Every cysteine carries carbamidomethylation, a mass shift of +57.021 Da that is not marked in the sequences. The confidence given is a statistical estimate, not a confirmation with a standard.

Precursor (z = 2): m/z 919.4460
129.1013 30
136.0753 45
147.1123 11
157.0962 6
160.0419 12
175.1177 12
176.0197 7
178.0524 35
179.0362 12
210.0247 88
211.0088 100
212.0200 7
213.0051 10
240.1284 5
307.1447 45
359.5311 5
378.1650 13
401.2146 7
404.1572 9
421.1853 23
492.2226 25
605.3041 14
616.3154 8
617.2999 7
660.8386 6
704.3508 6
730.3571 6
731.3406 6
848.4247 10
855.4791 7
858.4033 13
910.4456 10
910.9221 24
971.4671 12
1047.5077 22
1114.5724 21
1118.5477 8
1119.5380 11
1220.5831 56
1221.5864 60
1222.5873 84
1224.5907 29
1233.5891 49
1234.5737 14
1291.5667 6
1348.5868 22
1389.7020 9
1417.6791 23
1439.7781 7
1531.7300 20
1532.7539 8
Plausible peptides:
#1 YRSELAQAQADLANCK 99%
PTMs: only the fixed ones | Error: -0.8 ppm | Matched intensity: 35% | Backbone bonds with an ion: 8 of 15 | Residues the ladder does not order: Y1-Q7, A8-Q9
Ion assignments:
129.1013 → y1-18
136.0753 → imm. Y
147.1123 → y1
307.1447 → y2
404.1572 → y3-17
421.1853 → y3
492.2226 → y4
605.3041 → y5
617.2999 → b11^2
848.4247 → b7
910.4456 → precursor-18^2
910.9221 → precursor-17^2
1047.5077 → b9
1118.5477 → b10
1233.5891 → b11
1389.7020 → a13
1417.6791 → b13
1531.7300 → b14

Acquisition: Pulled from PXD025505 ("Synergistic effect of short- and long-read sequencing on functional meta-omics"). The sample: organism: human gut metagenome; material: feces; clinical group: healthy; extract: protein fraction from sequential DNA/RNA/protein extraction, in-gel tryptic digest. The protease used was trypsin. Measurements were performed with Q Exactive HF as the instrument.